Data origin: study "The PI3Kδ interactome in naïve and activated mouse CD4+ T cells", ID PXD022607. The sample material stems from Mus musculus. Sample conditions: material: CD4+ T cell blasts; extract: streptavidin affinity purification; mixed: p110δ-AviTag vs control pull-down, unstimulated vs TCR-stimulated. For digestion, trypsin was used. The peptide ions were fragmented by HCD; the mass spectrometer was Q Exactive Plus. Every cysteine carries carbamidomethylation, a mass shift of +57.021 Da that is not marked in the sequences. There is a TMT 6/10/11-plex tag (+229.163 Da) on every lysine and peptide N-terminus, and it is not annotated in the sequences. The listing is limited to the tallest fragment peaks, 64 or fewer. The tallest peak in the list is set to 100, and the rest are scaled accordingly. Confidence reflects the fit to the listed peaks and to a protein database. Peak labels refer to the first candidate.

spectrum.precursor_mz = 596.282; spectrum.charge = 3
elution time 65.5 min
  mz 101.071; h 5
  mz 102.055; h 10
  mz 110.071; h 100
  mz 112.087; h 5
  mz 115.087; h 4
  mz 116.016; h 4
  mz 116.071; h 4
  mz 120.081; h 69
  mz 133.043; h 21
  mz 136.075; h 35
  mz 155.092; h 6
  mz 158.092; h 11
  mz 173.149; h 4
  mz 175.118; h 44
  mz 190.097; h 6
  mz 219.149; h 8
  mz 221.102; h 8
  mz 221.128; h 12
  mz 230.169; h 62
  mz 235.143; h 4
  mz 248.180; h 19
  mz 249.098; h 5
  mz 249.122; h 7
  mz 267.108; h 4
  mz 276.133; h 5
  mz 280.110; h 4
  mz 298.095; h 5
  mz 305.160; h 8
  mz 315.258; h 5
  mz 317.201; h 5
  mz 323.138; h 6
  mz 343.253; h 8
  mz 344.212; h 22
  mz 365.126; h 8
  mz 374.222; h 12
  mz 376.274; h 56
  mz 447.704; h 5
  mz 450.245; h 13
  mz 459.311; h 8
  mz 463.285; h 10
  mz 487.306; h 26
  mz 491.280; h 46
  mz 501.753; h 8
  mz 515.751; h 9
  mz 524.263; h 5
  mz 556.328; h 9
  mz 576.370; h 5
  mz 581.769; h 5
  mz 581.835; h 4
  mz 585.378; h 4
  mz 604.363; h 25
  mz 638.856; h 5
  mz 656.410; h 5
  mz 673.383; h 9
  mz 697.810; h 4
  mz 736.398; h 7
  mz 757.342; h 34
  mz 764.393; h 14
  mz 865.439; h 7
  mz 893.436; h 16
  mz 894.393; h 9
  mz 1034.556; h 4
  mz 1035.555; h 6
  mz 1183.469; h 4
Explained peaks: 175.118 y(1); 450.245 y(4); 757.342 y(6); 894.393 y(7); 447.704 y(7)²⁺; 1183.469 y(9); 344.212 b(1); 491.280 b(2); 604.363 b(3); 764.393 b(4); 893.436 b(5); 515.751 b(6)²⁺; 697.810 b(9)²⁺; 158.092 y(1)-NH3; 305.160 y(2)-NH3; 463.285 a(2); 576.370 a(3); 736.398 a(4); 865.439 a(5); 249.098 internal-EH-H2O; 267.108 internal-EH; 276.133 internal-FGA; 298.095 internal-HC; 365.126 internal-CFG; 102.055 imm E; 110.071 imm H; 112.087 imm R-NH3; 120.081 imm F; 133.043 imm C(cam); 230.169 intact tag
Suggested sequence: NFICEHCFGAFR
Match confidence: 99%
Molecular formula: C77[13C]4H116N21[15N]O20S2
Calculated monoisotopic mass: 1785.8282 Da
Matched intensity: 65%
Bonds covered: 9 of 11
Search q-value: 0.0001
Neutral mass: 1785.824 Da
Order taken from the database: C7-F8, A10-F11